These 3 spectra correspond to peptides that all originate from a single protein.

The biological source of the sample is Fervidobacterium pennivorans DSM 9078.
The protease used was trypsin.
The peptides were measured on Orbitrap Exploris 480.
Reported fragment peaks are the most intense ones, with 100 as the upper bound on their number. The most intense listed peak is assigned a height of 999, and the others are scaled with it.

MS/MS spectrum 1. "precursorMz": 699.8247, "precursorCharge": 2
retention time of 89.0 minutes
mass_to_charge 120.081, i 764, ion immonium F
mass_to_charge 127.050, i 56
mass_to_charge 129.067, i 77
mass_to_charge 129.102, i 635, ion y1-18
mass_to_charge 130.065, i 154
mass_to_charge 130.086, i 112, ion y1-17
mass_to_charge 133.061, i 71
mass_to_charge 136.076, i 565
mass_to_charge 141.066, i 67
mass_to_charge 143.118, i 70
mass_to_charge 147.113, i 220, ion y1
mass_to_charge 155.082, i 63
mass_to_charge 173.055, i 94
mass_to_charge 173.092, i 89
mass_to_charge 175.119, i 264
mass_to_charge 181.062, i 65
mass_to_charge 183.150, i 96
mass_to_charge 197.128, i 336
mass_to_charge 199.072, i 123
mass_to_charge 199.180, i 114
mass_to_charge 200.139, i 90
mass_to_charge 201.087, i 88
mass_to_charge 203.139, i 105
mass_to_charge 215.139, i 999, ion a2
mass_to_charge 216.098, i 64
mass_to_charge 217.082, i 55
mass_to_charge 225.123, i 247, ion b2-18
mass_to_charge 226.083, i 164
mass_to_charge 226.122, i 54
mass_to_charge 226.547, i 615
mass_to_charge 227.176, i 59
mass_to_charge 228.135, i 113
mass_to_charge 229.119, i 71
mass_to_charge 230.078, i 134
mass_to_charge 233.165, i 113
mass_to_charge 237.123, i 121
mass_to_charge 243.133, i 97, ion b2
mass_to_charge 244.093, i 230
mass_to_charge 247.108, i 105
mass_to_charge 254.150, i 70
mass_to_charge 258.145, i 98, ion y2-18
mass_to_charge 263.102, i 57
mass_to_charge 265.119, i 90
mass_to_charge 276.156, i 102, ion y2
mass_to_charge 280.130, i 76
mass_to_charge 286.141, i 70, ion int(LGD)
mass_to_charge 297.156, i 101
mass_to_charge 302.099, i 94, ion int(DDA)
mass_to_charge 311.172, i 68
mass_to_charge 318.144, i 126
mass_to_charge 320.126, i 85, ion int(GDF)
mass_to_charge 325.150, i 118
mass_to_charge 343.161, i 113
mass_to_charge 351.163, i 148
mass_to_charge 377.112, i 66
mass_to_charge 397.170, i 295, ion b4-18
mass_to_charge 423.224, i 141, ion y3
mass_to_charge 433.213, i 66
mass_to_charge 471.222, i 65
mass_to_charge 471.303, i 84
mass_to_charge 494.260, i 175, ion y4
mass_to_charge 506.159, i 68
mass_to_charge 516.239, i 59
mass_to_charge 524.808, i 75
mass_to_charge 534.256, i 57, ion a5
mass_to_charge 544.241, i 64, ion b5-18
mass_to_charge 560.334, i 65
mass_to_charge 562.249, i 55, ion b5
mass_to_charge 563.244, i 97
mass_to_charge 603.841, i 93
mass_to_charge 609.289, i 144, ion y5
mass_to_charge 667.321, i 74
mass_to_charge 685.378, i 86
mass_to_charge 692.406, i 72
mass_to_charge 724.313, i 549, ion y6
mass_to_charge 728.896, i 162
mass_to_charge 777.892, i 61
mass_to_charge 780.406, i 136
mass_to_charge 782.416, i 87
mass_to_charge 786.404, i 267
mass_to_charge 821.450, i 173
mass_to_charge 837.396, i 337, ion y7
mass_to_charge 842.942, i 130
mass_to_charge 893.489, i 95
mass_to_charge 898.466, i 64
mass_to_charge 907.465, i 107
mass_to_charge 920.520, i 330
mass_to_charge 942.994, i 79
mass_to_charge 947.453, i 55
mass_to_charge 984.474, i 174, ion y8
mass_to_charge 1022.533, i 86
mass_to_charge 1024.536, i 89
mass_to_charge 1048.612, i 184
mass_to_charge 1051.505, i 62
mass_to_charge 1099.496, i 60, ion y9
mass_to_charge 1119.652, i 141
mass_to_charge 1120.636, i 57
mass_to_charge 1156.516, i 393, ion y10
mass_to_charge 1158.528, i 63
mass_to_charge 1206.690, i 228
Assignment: ELGDFIDDAFEK
Est. probability: 99%
Lower-ranked matches: none

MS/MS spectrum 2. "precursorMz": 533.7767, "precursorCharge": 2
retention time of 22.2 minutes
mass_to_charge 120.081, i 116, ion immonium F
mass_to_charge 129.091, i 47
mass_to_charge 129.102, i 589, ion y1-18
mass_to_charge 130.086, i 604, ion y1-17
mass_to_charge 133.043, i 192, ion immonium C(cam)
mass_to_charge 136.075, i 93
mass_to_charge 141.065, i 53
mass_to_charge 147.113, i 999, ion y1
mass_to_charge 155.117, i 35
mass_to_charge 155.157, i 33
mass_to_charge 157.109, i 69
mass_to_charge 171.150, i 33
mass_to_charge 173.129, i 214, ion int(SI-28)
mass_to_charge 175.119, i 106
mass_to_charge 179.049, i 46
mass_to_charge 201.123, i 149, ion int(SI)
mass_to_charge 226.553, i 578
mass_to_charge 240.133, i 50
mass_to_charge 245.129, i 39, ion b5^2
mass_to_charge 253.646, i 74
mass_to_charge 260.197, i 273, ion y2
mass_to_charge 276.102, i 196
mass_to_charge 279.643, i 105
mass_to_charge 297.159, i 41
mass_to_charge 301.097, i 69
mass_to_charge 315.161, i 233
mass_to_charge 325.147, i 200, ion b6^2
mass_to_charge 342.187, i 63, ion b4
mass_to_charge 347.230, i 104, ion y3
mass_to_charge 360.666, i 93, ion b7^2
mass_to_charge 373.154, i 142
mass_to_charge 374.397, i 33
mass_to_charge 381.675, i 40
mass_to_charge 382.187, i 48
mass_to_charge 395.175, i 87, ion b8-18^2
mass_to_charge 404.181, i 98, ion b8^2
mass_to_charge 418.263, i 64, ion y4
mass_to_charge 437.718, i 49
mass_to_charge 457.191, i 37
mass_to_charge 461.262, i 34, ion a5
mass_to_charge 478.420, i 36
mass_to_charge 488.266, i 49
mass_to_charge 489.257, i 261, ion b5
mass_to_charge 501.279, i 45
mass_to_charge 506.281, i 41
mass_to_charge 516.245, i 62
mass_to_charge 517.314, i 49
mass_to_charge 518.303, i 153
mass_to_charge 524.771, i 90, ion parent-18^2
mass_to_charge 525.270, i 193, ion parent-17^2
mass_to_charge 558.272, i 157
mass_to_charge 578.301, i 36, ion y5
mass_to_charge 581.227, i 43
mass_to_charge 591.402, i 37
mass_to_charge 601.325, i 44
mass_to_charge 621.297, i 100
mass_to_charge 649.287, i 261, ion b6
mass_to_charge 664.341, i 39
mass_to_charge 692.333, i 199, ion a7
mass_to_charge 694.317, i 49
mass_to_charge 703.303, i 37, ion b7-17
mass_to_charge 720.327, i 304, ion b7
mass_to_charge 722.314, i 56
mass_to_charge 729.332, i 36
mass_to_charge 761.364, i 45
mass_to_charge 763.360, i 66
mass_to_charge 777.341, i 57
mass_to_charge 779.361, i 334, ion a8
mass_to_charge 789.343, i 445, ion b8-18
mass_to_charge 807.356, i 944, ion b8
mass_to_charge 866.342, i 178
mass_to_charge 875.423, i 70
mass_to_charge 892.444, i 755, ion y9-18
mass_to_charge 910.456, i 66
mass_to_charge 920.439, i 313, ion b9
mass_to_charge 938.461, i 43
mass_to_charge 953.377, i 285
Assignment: RGGAFC(cam)ASIK
Est. probability: 99%
Lower-ranked matches: none

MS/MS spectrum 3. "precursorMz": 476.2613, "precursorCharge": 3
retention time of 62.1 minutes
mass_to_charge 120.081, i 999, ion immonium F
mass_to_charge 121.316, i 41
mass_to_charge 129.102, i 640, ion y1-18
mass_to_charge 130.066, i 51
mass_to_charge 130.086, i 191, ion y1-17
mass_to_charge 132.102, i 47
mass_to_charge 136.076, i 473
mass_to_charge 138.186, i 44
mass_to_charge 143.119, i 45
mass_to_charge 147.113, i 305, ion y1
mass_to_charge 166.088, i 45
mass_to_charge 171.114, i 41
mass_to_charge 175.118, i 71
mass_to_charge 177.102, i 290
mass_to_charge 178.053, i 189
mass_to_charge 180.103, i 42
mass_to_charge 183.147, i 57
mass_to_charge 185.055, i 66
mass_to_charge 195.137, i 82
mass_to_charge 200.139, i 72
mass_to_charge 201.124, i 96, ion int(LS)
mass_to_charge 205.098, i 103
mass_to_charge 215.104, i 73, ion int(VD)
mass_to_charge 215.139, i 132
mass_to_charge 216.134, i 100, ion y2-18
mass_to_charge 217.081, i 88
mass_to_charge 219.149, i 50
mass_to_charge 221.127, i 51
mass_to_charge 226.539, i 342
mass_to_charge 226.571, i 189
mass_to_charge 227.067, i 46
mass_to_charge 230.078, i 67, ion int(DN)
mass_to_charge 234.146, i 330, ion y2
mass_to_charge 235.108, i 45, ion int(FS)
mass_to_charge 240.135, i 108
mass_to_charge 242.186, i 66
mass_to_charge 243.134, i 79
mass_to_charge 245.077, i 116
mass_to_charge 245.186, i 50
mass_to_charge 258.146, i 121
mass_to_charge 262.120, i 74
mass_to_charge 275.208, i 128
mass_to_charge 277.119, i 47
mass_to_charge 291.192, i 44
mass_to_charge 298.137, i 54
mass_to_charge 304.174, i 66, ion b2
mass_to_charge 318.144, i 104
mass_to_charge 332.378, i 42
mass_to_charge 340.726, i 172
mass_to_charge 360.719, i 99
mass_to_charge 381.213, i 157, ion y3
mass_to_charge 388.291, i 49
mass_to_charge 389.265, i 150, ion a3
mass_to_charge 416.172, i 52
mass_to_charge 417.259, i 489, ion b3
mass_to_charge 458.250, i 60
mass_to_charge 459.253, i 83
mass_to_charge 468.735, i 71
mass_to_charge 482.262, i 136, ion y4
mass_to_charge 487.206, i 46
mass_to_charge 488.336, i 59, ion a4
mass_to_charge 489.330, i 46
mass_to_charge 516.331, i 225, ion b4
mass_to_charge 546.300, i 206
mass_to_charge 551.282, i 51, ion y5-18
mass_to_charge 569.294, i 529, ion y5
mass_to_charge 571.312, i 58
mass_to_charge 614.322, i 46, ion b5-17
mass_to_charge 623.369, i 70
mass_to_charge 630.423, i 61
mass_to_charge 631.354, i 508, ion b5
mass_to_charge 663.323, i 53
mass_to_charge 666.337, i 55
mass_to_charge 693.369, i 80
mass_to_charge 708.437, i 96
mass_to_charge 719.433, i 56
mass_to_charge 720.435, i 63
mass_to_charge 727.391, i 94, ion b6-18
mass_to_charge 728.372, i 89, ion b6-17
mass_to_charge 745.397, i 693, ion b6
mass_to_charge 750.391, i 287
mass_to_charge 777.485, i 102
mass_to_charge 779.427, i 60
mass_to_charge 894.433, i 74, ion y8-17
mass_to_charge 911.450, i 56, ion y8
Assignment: RFIVDNLSTFSK
Est. probability: 99%
Lower-ranked matches: none

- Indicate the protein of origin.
  Oligoendopeptidase, pepF/M3 family (Ferpe_1906, H9UEL2).

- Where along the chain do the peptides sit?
  RFIVDNLSTFSK (312-323), ELGDFIDDAFEK (324-335), RGGAFCASIK (347-356).

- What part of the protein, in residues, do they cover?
  6% of the sequence (34 out of 585 residues).